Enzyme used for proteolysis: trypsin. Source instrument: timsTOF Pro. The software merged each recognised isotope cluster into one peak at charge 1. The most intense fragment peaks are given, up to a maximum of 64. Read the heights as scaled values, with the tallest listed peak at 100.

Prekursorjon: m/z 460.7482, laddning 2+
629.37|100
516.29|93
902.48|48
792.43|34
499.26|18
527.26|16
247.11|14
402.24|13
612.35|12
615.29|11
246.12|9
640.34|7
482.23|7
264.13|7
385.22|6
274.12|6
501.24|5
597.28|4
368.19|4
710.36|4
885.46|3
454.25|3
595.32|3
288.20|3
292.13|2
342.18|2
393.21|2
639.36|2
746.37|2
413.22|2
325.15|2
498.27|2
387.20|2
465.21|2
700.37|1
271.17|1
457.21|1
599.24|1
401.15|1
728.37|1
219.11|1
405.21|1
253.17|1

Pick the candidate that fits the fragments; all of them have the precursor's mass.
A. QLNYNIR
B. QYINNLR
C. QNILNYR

Answer: B (QYINNLR). Matched b and y ion counts: 4 for A, 8 for B and 2 for C.

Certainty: very high, 99%
Ions assigned: [(629.37, "y5+"), (516.29, "y4+"), (792.43, "y6+"), (499.26, "y4-NH3+"), (402.24, "y3+"), (612.35, "y5-NH3+"), (615.29, "b5-H2O+"), (264.13, "a2+"), (385.22, "y3-NH3+"), (274.12, "b2-H2O+"), (501.24, "b4-H2O+"), (288.20, "y2+"), (292.13, "b2+"), (342.18, "internal INN"), (746.37, "b6+"), (498.27, "y4-H2O+"), (387.20, "b3-H2O+"), (271.17, "y2-NH3+"), (728.37, "b6-H2O+"), (405.21, "b3+")]